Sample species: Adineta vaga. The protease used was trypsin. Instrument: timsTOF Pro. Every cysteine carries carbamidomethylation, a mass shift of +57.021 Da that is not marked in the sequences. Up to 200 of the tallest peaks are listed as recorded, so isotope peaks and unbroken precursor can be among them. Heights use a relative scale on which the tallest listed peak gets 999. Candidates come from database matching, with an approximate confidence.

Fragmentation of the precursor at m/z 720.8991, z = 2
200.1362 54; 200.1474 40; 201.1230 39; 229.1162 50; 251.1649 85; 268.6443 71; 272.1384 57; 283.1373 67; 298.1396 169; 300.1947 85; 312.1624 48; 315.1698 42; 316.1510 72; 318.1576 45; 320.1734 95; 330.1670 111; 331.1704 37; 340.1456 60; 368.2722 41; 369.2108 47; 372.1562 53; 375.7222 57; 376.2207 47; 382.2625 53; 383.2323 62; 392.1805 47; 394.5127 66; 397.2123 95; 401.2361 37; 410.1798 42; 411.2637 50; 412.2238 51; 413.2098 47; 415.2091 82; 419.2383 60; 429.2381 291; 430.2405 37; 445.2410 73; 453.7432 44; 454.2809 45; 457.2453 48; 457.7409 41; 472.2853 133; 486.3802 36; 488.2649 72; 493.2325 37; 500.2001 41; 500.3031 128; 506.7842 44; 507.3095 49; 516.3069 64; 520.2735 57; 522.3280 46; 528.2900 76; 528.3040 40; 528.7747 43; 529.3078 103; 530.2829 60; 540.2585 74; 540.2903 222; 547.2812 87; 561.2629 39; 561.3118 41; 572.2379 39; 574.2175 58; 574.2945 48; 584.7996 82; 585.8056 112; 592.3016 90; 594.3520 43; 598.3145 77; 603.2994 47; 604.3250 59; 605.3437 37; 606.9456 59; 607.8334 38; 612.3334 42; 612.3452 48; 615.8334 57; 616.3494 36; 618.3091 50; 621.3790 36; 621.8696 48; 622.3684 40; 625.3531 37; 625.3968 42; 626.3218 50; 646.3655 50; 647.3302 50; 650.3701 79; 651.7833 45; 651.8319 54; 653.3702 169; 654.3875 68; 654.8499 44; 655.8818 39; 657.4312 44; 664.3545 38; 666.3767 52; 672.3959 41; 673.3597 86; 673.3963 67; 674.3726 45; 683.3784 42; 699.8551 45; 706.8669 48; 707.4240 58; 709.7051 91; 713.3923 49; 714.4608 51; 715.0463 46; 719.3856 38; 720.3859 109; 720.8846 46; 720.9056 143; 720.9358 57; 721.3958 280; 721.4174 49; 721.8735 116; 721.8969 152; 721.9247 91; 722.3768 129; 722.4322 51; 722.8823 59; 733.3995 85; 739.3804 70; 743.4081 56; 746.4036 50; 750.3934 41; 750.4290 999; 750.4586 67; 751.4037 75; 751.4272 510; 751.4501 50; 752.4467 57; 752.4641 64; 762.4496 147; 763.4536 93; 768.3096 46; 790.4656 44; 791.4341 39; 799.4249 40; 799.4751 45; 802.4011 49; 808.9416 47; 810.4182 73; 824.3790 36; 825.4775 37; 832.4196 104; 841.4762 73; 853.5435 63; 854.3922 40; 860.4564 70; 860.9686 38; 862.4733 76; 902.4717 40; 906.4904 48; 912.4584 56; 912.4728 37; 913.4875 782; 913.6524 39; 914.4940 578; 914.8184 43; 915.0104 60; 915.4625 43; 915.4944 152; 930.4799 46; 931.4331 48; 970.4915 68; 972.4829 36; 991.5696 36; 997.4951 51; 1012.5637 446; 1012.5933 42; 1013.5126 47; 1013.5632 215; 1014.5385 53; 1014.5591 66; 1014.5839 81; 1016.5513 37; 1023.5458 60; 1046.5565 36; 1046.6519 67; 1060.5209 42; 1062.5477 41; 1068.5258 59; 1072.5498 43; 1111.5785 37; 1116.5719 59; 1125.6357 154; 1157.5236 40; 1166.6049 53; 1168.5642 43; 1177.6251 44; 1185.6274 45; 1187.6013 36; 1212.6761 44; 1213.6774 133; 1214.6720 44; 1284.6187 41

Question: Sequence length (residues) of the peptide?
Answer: Peptide length = 12 residues.

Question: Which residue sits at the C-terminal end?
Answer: The residue is arginine (R).

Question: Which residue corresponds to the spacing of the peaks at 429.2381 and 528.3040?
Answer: Gap 99.0659: valine (V), residue mass 99.0684.

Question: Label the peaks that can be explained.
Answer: 201.1230 a2, 229.1162 b2, 272.1384 y2-H2O, 298.1396 b3-H2O, 316.1510 b3, 330.1670 internal ESL, 331.1704 internal ESL 13C, 375.7222 y6²⁺, 376.2207 internal LVY, 410.1798 y3-NH3, 429.2381 b4, 430.2405 b4 13C, 457.2453 y7²⁺, 506.7842 y8²⁺, 528.3040 b5, 540.2903 y4, 653.3702 y5, 673.3597 b6-H2O, 733.3995 y6-NH3, 750.4290 y6, 751.4272 y6 13C, 913.4875 y7, 914.4940 y7 13C, 1012.5637 y8, 1013.5632 y8 13C, 1014.5591 y8 13C2, 1014.5839 b9, 1125.6357 y9, 1212.6761 y10

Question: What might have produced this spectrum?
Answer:
  VESLVYPLLHDR (prob. 0.99)